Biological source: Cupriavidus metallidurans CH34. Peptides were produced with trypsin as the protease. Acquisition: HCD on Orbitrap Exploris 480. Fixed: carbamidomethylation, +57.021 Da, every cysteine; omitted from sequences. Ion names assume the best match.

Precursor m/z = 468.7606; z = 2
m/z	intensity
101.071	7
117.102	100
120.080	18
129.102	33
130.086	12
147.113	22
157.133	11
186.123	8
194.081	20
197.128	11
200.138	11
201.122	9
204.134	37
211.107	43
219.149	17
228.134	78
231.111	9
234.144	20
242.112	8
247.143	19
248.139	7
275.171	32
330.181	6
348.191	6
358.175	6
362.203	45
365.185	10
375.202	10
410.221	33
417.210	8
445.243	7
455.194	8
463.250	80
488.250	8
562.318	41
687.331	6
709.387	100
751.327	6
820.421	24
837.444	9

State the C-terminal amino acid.
Lysine (K)

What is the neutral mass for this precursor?
935.507 Da, obtained as 2 × (m/z − 1.00728).

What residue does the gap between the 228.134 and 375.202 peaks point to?
The gap is 147.068, which matches phenylalanine (F), residue mass 147.068.

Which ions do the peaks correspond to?
709.387 y7
463.250 y5
228.134 b2
362.203 y4
211.107 b2-NH3
562.318 y6
204.134 y2
129.102 y1-H2O
410.221 y8-H2O++
275.171 y3
820.421 y8-NH3
147.113 y1
247.143 int(FV)
120.080 F immonium
219.149 int(FV-CO)
130.086 y1-NH3
200.138 a2
375.202 b3
201.122 int(VT)
837.444 y8
186.123 y2-H2O
101.071 Q immonium
445.243 y5-H2O
358.175 b3-NH3
330.181 int(FVT-H2O)
348.191 int(FVT)

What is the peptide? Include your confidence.
VQFVTSAGK
Probability: 99%
Runners-up: none close

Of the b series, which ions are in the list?
b2 and b3.

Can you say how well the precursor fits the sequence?
Taking 468.7611 as the calculated m/z, the error equals -1.0 ppm.

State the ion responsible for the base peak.
m/z 709.387: y7, the last 7 residues (FVTSAGK), charge 1+.